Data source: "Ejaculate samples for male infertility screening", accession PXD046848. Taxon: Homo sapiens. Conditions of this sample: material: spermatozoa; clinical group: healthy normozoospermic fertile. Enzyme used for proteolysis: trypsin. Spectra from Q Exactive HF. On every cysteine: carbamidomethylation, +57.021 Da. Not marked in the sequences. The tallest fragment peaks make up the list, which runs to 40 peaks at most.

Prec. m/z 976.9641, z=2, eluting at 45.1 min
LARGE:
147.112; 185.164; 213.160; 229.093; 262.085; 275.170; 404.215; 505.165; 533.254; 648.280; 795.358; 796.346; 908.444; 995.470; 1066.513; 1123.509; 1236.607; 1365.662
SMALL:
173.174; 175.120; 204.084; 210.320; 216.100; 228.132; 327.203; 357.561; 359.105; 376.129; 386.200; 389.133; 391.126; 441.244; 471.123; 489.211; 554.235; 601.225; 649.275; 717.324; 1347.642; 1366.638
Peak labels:
147.112 y1
185.164 a2
213.160 b2
216.100 internal-GAS
228.132 internal-LN
229.093 internal-NN
262.085 internal-NM[Oxidation]
275.170 y3
327.203 b3
376.129 internal-NNM[Oxidation]
386.200 y4-H2O
391.126 internal-NM[Oxidation]E
404.215 y4
441.244 b4
489.211 internal-LNNM[Oxidation]
533.254 y5
648.280 y6
717.324 b6
795.358 y7
908.444 y8
995.470 y9
1066.513 y10
1123.509 y11
1236.607 y12
1347.642 y13-H2O
1365.662 y13
Peptide call: VLNNM[Oxidation]EIGASLFDEEGAK [0.99]
Modifications: oxidation on M5; Molecular formula: C83H133N21O31S; Calculated monoisotopic mass: 1951.9197 Da; Explained intensity: 80%; Bond coverage: 15 of 17; Source protein: Phosphoglycerate kinase 2 (PGK2, P07205); Protein positions: 247-264; Species: Homo sapiens; Measured neutral mass: 1951.914 Da